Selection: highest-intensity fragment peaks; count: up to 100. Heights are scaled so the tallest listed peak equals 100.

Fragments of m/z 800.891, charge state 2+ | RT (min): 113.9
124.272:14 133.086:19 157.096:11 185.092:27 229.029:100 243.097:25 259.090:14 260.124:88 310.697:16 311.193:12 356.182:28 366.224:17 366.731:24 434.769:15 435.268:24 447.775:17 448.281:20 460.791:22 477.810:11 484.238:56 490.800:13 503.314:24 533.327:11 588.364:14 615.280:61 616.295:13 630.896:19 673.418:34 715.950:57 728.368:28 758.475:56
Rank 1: (ac)-AELQMLLEEEIPSG
Chance of being right: 90%
Modifications: acetylation on the N-terminus | Monoisotopic mass: 1599.7702 Da | Intensity explained: 32% | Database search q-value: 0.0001 | Measured neutral mass: 1599.767 Da
Explained peaks: 243.097: b2, 260.124: y3, 356.182: b3, 484.238: b4, 615.280: b5, 728.368: b6

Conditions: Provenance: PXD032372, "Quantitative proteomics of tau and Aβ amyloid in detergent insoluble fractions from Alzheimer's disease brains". Organism: Homo sapiens. Digestion enzyme: Lys-N. Acquisition: HCD on Orbitrap Eclipse.